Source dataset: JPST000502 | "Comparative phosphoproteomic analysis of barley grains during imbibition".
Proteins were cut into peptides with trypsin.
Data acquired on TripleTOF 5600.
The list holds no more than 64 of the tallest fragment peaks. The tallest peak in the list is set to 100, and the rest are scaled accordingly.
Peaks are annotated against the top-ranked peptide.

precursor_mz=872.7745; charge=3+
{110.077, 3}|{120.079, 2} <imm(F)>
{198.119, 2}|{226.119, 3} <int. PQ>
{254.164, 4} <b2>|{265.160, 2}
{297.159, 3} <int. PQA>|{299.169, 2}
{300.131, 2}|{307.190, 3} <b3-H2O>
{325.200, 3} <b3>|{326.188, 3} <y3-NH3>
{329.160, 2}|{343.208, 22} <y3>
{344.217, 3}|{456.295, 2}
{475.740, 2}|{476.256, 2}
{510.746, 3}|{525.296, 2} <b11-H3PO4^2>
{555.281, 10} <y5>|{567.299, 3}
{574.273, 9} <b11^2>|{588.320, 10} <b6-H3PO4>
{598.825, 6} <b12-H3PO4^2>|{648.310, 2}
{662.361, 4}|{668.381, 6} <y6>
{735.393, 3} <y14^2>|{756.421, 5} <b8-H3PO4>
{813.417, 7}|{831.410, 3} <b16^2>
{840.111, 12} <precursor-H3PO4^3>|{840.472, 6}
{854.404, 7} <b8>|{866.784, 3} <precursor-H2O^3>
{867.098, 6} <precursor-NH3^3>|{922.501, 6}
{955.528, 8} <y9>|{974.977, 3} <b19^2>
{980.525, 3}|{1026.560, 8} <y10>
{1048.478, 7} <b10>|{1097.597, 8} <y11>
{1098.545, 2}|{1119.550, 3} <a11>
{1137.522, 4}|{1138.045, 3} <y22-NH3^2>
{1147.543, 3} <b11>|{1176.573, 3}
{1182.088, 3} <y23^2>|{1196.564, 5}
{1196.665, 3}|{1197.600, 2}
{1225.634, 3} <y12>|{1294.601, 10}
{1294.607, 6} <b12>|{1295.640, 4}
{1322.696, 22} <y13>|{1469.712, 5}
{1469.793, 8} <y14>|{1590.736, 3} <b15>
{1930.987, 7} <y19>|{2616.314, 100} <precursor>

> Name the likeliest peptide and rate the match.
#1 RPAPPS(+79.97)PAGHVFPQAASTVLPDPAR	confident

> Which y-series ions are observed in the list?
y3, y5, y6, y9, y10, y11, y12, y13, y14, y19 and y23.

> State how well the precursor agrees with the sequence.
Computed m/z 872.7743, giving +0.3 ppm error.

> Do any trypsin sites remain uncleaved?
Zero.

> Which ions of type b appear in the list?
b2, b3, b8, b10, b11, b12, b15, b16 and b19.